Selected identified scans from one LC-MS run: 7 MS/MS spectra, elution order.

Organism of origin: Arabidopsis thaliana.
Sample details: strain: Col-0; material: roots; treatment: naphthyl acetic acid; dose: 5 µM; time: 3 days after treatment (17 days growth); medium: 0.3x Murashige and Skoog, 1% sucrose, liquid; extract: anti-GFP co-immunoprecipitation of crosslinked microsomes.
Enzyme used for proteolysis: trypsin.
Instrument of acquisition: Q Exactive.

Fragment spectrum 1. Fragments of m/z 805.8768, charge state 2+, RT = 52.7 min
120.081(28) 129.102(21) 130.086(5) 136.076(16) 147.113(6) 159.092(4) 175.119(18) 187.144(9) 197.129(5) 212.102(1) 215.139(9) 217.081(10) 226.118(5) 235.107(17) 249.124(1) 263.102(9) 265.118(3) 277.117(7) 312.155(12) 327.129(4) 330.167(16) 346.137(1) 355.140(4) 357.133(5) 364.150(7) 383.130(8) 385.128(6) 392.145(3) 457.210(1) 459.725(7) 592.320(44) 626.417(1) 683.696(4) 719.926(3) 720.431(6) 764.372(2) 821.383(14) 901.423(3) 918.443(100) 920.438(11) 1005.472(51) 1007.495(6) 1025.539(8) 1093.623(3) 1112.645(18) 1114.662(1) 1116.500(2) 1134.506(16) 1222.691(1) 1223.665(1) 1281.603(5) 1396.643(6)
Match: LTDFESPGGDAAFQR
Conf.: 99%
Elemental formula: C70H103N19O25 | Matched intensity: 71%
Ions assigned: 120.081 -> immonium F; 175.119 -> y1; 187.144 -> a2; 197.129 -> b2-H2O; 212.102 -> int. PGG; 215.139 -> b2; 217.081 -> int. TD; 235.107 -> int. DF-CO; 249.124 -> int. FE-CO; 263.102 -> int. DF; 277.117 -> int. FE; 312.155 -> b3-H2O; 327.129 -> int. PGGD; 330.167 -> b3; 346.137 -> int. TDF-H2O; 364.150 -> int. TDF; 392.145 -> int. DFE; 459.725 -> y9 2+; 592.320 -> y5; 764.372 -> y7; 821.383 -> y8; 901.423 -> y9-NH3; 918.443 -> y9; 1005.472 -> y10; 1116.500 -> y11-H2O; 1134.506 -> y11

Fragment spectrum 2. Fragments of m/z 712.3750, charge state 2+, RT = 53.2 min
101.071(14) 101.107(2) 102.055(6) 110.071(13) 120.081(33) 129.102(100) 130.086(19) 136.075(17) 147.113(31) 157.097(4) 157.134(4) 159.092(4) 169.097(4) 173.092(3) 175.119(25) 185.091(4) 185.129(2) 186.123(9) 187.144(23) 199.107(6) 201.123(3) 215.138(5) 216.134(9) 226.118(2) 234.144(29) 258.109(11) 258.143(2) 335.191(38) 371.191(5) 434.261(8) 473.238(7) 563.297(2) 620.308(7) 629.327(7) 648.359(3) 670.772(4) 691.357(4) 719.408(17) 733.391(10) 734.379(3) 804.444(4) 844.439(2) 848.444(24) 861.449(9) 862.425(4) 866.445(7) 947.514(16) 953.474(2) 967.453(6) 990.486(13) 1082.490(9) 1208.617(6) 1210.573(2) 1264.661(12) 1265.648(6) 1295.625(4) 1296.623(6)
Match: KGTADFLQEVTSK
Conf.: 99%
Elemental formula: C62H102N16O22 | Matched intensity: 59%
Ions assigned: 101.071 -> immonium Q; 101.107 -> a1; 102.055 -> immonium E; 120.081 -> immonium F; 129.102 -> y1-H2O; 130.086 -> y1-NH3; 147.113 -> y1; 169.097 -> b2-NH3; 186.123 -> b2; 216.134 -> y2-H2O; 234.144 -> y2; 335.191 -> y3; 371.191 -> int. LQE; 434.261 -> y4; 473.238 -> b5; 563.297 -> y5; 620.308 -> b6; 691.357 -> y6; 733.391 -> b7; 804.444 -> y7; 861.449 -> b8; 990.486 -> b9; 1295.625 -> y12; 1296.623 -> y12 M+1

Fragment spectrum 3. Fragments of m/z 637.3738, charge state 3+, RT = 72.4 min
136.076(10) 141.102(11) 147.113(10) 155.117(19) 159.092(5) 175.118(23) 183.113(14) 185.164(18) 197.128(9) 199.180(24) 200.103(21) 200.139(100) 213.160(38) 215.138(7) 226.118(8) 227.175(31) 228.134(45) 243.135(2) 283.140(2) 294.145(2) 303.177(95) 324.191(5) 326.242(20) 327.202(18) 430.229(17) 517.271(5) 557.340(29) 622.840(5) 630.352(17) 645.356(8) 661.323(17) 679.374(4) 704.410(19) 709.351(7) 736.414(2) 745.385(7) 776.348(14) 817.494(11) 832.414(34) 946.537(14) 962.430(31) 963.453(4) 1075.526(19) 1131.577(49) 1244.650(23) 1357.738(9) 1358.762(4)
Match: NIVIILIGNKSDLVDQR
Conf.: 99%
Elemental formula: C84H148N24O26 | Matched intensity: 63%
Ions assigned: 175.118 -> y1; 185.164 -> int. IV-CO; 199.180 -> int. II-CO; 200.139 -> a2; 213.160 -> int. IV; 227.175 -> int. II; 228.134 -> b2; 303.177 -> y2; 326.242 -> int. IVI; 327.202 -> b3; 517.271 -> y4; 630.352 -> y5; 679.374 -> y12 2+; 745.385 -> y6; 832.414 -> y7; 1131.577 -> y10; 1244.650 -> y11; 1357.738 -> y12

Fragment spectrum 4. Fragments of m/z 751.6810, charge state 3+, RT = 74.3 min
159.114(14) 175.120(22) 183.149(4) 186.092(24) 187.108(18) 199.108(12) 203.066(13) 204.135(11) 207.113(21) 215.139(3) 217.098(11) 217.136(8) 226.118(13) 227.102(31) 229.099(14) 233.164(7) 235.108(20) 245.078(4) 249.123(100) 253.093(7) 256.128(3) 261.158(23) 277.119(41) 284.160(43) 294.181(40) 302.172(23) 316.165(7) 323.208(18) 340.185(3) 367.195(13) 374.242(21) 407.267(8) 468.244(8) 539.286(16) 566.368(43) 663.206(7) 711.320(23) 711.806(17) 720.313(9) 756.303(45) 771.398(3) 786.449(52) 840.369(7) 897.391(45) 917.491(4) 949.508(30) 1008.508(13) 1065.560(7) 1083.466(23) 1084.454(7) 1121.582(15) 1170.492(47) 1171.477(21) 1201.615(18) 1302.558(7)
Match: FESDETNGTAHFLEHMIFK
Conf.: 90%
Elemental formula: C101H145N25O32S | Matched intensity: 23%
Ions assigned: 204.135 -> y3 2+; 249.123 -> a2; 277.119 -> b2; 294.181 -> y2; 407.267 -> y3; 917.491 -> y7; 1171.477 -> b11-H2O; 1201.615 -> y9

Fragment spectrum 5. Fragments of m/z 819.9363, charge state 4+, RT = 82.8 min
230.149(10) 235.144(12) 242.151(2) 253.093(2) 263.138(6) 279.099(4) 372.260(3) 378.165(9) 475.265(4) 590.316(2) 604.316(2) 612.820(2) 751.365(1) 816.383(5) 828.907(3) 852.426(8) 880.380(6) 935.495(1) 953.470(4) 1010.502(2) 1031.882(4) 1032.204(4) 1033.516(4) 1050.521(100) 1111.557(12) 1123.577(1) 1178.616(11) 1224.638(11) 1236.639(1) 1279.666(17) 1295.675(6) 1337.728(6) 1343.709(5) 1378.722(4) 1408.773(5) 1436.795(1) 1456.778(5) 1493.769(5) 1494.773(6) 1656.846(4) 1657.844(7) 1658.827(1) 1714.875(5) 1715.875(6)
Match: AITSAYYRGALGALLVYDVTKPTTFENVSR
Conf.: 90%
Elemental formula: C149H234N38O45 | Matched intensity: 76%
Ions assigned: 230.149 -> int. TK; 235.144 -> int. VY-CO; 242.151 -> int. GAL; 263.138 -> int. VY; 279.099 -> int. YD; 378.165 -> int. VYD; 475.265 -> y4; 604.316 -> y5; 612.820 -> b12 2+; 751.365 -> y6; 828.907 -> y14 2+; 852.426 -> y7; 953.470 -> y8; 1050.521 -> y9; 1178.616 -> y10; 1224.638 -> b12; 1279.666 -> y11; 1295.675 -> b13; 1378.722 -> y12; 1408.773 -> b14; 1493.769 -> y13; 1494.773 -> y13 M+1; 1656.846 -> y14; 1657.844 -> y14 M+1

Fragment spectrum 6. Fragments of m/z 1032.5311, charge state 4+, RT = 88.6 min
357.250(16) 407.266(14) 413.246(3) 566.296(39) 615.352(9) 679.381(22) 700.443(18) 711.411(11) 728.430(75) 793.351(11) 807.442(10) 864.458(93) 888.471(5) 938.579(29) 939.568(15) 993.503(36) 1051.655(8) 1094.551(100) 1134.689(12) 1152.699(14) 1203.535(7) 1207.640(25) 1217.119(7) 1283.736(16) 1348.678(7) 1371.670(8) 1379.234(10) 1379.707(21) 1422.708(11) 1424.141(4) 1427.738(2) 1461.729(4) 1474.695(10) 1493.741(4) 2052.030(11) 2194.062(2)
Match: KGSITQIPILTMPNDDITHPTPDLTGYITEGQIYIDR
Conf.: 90%
Elemental formula: C183H292N46O60S | Matched intensity: 80%
Ions assigned: 413.246 -> b8 2+; 566.296 -> y4; 615.352 -> b6; 679.381 -> y5; 700.443 -> a7; 711.411 -> b7-NH3; 728.430 -> b7; 807.442 -> y6; 864.458 -> y7; 938.579 -> b9; 993.503 -> y8; 1051.655 -> b10; 1094.551 -> y9; 1134.689 -> b11-H2O; 1152.699 -> b11; 1207.640 -> y10; 1283.736 -> b12; 1379.234 -> b26 2+; 1422.708 -> y25 2+; 1427.738 -> y12; 2052.030 -> y18

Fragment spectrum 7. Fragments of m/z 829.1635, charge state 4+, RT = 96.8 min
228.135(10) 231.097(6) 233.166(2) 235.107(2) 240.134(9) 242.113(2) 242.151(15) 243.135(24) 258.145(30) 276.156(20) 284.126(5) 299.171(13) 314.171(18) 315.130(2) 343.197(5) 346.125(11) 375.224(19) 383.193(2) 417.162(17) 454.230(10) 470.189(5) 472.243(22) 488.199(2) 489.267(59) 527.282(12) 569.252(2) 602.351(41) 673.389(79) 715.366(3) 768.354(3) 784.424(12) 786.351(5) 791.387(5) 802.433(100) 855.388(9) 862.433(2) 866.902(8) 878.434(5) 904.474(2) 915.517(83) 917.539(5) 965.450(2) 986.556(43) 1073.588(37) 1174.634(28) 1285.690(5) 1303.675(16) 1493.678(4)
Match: AVATEDAQSYAEKEGLSFIETSALEALNVEK
Conf.: 99%
Elemental formula: C144H229N35O54 | Matched intensity: 91%
Ions assigned: 228.135 -> int. LN; 231.097 -> int. TE; 235.107 -> int. YA; 242.151 -> b3; 243.135 -> int. IE; 258.145 -> y2-H2O; 276.156 -> y2; 299.171 -> int. ALN; 314.171 -> int. ALE; 315.130 -> int. DAQ; 343.197 -> b4; 346.125 -> int. TED; 375.224 -> y3; 417.162 -> int. ATED; 454.230 -> b5-H2O; 472.243 -> b5; 489.267 -> y4; 569.252 -> b6-H2O; 602.351 -> y5; 673.389 -> y6; 768.354 -> b8-H2O; 784.424 -> y7-H2O; 802.433 -> y7; 855.388 -> b9-H2O; 866.902 -> b17-H2O 2+; 915.517 -> y8; 986.556 -> y9; 1073.588 -> y10; 1174.634 -> y11; 1303.675 -> y12; 1493.678 -> b14